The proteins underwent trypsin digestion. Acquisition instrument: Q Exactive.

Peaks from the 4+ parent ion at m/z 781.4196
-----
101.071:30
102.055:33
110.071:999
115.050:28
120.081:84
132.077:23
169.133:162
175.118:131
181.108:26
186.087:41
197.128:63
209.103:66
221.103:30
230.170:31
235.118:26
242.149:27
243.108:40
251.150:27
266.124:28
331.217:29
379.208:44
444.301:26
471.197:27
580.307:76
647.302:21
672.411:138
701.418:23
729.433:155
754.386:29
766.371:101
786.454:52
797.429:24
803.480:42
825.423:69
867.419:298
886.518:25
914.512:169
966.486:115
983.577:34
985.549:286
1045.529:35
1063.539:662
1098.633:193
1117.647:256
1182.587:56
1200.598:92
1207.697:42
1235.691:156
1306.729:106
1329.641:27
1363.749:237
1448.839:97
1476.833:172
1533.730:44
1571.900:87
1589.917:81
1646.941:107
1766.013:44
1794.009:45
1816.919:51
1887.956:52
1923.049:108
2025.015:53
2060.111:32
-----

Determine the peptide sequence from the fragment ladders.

From precursor m/z 781.4196 and charge 4+, the neutral mass comes to 3121.649 Da.

y ions in order from the C-terminus, measured from water plus a proton (19.018):
y1 175.118: +156.100 = R
y ion 580.307: +405.189 = a gap (residues unknown)
y ion 766.371: +186.064 = a gap that fits W, or A + D, or E + G (order open)
y ion 867.419: +101.048 = T
y ion 966.486: +99.067 = V
y ion 1063.539: +97.053 = P
y ion 1200.598: +137.059 = H
y ion 1329.641: +129.043 = E
y ion 1533.730: +204.089 = a gap that fits F + G (order open)
y ion 1816.919: +283.189 = a gap (residues unknown)
y ion 1887.956: +71.037 = A
y ion 2025.015: +137.059 = H
Intact peptide (MH+) less the final y ion: 1097.64 = a gap (residues unknown)

Here is the b series, read from the N-terminus and starting from a proton (1.007):
b1 331.217: +330.210 = T with the terminal +229.16
b2 444.301: +113.084 = L/I
b4 672.411: +228.110 = a gap that fits D + L/I, or E + V, or M + P (order open)
b5 729.433: +57.022 = G
b6 786.454: +57.021 = G
b7 914.512: +128.058 = Q
b8 985.549: +71.037 = A
b9 1098.633: +113.084 = L/I
b10 1235.691: +137.058 = H
b11 1306.729: +71.038 = A
b12 1363.749: +57.020 = G
b13 1476.833: +113.084 = L/I
b14 1589.917: +113.084 = L/I
b15 1646.941: +57.024 = G
b16 1794.009: +147.068 = F
b17 1923.049: +129.040 = E
b18 2060.111: +137.062 = H

From these steps alone: (+229.16)-TL<gap 228.110>GGQALHAGLLGFEHPVT<gap 186.064><gap 405.189>R. Each L may be isoleucine.

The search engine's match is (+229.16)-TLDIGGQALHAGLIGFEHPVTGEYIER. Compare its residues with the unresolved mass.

228.110: DI, 228.111 by calculation
186.064: GE, 186.064 by calculation
405.189: YIE, 405.190 by calculation
Total: 3121.640 Da calculated, 3121.649 Da from the precursor.

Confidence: 99%
Fragment annotation:
mz,ion
101.071,Imm-Q
102.055,Imm-E
110.071,Imm-H
115.050,internal-GG
120.081,Imm-F
169.133,internal-PV-CO
175.118,y1
181.108,internal-HA-CO
186.087,internal-GQ
197.128,internal-PV
209.103,internal-HA
230.170,tag ion
235.118,internal-HP
242.149,internal-AGL
243.108,internal-GGQ
251.150,internal-LH
266.124,internal-HAG
331.217,b1
379.208,internal-LHAG
444.301,b2
471.197,internal-GFEH
580.307,y4
647.302,internal-PVTGEY
672.411,b4
729.433,b5
766.371,y6
786.454,b6
867.419,y7
886.518,a7
914.512,b7
966.486,y8
985.549,b8
1045.529,y9-H2O
1063.539,y9
1098.633,b9
1182.587,y10-H2O
1200.598,y10
1207.697,a10
1235.691,b10
1306.729,b11
1329.641,y11
1363.749,b12
1448.839,a13
1476.833,b13
1533.730,y13
1571.900,b14-H2O
1589.917,b14
1646.941,b15
1766.013,a16
1794.009,b16
1816.919,y16
1887.956,y17
1923.049,b17
2025.015,y18
2060.111,b18